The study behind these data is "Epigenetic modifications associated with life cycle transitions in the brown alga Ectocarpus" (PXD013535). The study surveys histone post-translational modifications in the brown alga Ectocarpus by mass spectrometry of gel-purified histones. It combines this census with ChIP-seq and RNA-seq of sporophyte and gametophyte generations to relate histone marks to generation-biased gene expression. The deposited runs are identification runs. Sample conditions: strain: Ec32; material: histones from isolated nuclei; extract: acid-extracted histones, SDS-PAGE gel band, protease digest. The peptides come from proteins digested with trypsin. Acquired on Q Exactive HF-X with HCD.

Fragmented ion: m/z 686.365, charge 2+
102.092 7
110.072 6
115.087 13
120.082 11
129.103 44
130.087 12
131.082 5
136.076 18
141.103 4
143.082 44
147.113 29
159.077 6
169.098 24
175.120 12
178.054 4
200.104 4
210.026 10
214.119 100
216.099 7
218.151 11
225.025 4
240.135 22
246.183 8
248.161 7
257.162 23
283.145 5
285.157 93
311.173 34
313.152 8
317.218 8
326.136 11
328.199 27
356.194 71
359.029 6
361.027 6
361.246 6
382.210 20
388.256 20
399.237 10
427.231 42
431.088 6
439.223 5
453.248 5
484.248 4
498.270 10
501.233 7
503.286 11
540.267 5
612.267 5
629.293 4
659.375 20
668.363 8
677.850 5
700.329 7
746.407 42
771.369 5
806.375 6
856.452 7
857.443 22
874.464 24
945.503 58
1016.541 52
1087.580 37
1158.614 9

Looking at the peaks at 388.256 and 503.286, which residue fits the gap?
The residue mass of aspartate (D) is 115.027, which matches the gap of 115.030.

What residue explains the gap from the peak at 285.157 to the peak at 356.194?
The observed gap, 71.037, agrees with the residue mass of alanine (A), 71.037.

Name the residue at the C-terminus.
Lysine, i.e. K.

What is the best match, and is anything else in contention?
AAAAAAAQSGVDAAVK (very strong, 99%)

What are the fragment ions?
115.087 = a2, 129.103 = y1-H2O, 130.087 = y1-NH3, 143.082 = b2, 147.113 = y1, 200.104 = internal-AQ, 214.119 = b3, 216.099 = internal-QS, 246.183 = y2, 257.162 = a4, 285.157 = b4, 317.218 = y3, 328.199 = a5, 356.194 = b5, 388.256 = y4, 399.237 = a6, 427.231 = b6, 498.270 = b7, 503.286 = y5, 659.375 = y7, 677.850 = prec-NH3 2+, 746.407 = y8, 856.452 = y9-H2O, 857.443 = y9-NH3, 874.464 = y9, 945.503 = y10, 1016.541 = y11, 1087.580 = y12, 1158.614 = y13

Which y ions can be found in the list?
y1, y2, y3, y4, y5, y7, y8, y9, y10, y11, y12 and y13.